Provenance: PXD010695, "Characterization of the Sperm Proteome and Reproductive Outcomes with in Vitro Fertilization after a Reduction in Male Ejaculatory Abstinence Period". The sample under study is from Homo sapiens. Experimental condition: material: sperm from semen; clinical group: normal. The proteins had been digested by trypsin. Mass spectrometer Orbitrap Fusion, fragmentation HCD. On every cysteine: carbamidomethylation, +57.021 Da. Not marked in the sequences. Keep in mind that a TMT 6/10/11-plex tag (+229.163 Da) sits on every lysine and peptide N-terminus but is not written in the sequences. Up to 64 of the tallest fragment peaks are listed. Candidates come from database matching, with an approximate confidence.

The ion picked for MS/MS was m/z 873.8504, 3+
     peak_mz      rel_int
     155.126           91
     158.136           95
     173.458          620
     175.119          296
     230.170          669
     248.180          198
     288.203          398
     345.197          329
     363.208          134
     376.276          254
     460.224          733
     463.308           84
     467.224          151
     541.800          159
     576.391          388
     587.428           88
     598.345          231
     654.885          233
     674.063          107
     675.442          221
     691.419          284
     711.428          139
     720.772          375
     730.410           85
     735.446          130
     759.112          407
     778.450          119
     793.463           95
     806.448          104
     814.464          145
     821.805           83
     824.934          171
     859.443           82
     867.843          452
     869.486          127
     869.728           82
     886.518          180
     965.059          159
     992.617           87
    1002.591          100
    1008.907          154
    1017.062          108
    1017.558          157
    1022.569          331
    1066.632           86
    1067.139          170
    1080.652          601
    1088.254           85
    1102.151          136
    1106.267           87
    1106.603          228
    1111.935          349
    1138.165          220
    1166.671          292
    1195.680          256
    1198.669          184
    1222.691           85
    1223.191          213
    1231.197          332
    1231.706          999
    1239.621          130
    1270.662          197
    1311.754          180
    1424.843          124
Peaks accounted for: 175.12 [y_1 +R] | 288.20 [y_2 +L] | 730.41 [y_6] | 1270.66 [y_11] | 814.46 [y_12 2+ +K] | 1017.06 [y_15 2+ +IYE] | 587.43 [b_1 +K] | 992.62 [b_4 +IYE] | 675.44 [b_5 2+ +K] | 1066.63 [b_12 2+] | 1102.15 [b_13 2+ +A] | 1166.67 [b_14 2+ +E] | 867.84 [prec-H2O 3+] | 230.17 [intact tag] | 1017.56 [y_15 2+ 13C] | 1067.14 [b_12 2+ 13C]
Putative peptide: KIYEKPNSIEELAELR
Match confidence: almost certain, 99%
PTMs: only the fixed ones
Elemental formula: C110[13C]12H202N25[15N]3O34
Calculated mass: 2618.5252 Da
Explained intensity: 25%
Bonds covered: 8 of 15
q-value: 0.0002
From protein: Dynein axonemal heavy chain 1 (DNAH1, Q9P2D7)
Species: Homo sapiens
Precursor neutral mass: 2618.529 Da
Stretches of unproven order: I2-E4, P6-E10, E11-L12